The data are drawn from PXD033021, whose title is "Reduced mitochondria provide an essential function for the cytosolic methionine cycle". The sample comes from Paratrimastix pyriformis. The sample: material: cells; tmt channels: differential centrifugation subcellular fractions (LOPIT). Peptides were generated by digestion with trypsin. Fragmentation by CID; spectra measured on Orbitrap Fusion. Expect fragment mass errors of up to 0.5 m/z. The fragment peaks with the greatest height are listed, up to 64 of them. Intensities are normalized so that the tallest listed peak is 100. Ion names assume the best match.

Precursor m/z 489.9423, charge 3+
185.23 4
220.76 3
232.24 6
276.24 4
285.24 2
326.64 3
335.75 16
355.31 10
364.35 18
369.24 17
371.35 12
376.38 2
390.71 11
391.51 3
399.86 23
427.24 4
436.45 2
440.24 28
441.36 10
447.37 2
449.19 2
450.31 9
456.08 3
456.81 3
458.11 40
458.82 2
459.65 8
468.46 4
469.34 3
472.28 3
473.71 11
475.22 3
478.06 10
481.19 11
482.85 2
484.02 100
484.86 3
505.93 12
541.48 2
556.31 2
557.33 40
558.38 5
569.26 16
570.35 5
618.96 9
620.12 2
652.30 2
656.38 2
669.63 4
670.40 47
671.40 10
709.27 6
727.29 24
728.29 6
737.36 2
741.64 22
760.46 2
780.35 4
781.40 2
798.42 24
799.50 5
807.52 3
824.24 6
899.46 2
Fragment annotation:
232.24: y2 +GR
369.24: y3 +H
440.24: y4 +A
569.26: y5 +E
335.75: y6^2+ +T
727.29: y7 +G
364.35: y7^2+
458.11: b2 +[TMT6plex]-VE
557.33: b3 +V
371.35: b5^2+ +LA
899.46: b7 +GT
450.31: b7^2+
618.96: b10^2+ +EAH
709.27: y7-18
355.31: y7-18^2+
390.71: b6-18^2+ or y8-18^2+
399.86: y8^2+ or b6^2+
505.93: y10^2+ or b8-18^2+
670.40: b4 or y6
798.42: b6 or y8
484.02: precursor-18^3+
441.36: y4 isotope
558.38: b3 isotope
728.29: y7 isotope
Rank 1: [TMT6plex]-VEVLAGTEAHGR, 99%
Modifications: a TMT 6/10/11-plex tag on the N-terminus
Calculated monoisotopic mass: 1466.8044 Da
Error: +0.4 ppm
Share of listed intensity explained: 74%
Cleavages seen: 8 of 11
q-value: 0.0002
Protein: Mannose-1-phosphate guanylyltransferase (PAPYR_3504, A0ABQ8URW0)
Order not shown by the fragments: V1-E2, L4-A5, G11-R12